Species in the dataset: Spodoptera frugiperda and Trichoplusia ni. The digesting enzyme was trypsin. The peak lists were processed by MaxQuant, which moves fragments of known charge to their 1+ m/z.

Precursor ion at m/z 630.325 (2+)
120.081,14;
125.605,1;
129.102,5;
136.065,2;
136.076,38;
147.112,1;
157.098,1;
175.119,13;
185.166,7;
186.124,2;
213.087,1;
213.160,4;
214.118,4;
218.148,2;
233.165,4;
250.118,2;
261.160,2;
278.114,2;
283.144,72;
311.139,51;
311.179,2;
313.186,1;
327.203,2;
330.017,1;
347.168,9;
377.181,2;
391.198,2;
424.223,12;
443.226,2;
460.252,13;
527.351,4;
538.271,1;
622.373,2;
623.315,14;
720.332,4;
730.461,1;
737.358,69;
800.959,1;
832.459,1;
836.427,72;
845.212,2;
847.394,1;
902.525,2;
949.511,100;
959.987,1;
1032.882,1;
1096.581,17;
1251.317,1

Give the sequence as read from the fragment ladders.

Precursor at m/z 630.325 and 2+, hence neutral mass 1258.635 Da.

Start at 19.018 (water plus a proton) and follow the y series from the C-terminus:
y1 175.119: +156.101 = R
y3 347.168: +172.049 = possibly D + G (order not shown)
y4 460.252: +113.084 = L/I
y5 623.315: +163.063 = Y
y6 737.358: +114.043 = N
y7 836.427: +99.069 = V
y8 949.511: +113.084 = L/I
y9 1096.581: +147.070 = F
The whole peptide (MH+) lies 163.06 above the last y ion, matching Y

The b series goes from the N-terminus, and its starting value is a proton (1.007):
b2 311.139: +310.132 = possibly F + Y (order not shown)
b3 424.223: +113.084 = L/I

From these steps alone: YFLVNYL[gap 172.049]R. I and L are not distinguished.

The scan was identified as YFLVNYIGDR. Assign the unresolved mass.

Gap 172.049 -> GD (172.048)
The whole peptide comes to 1258.635 Da, against 1258.635 measured.

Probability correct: 99%
Peak assignments: F immonium 120.08 | Y immonium 136.08 | y1 175.12 | internal-LV-CO 185.17 | internal-VN-CO 186.12 | internal-LV 213.16 | internal-VN 214.12 | internal-FL-CO 233.17 | internal-NY-CO 250.12 | internal-FL 261.16 | internal-NY 278.11 | a2 283.14 | b2 311.14 | internal-LVN 327.20 | y3 347.17 | internal-VNY 377.18 | internal-NYI 391.20 | b3 424.22 | y4-NH3 443.23 | y4 460.25 | y5 623.32 | y6-NH3 720.33 | y6 737.36 | y7 836.43 | y8 949.51 | y9 1096.58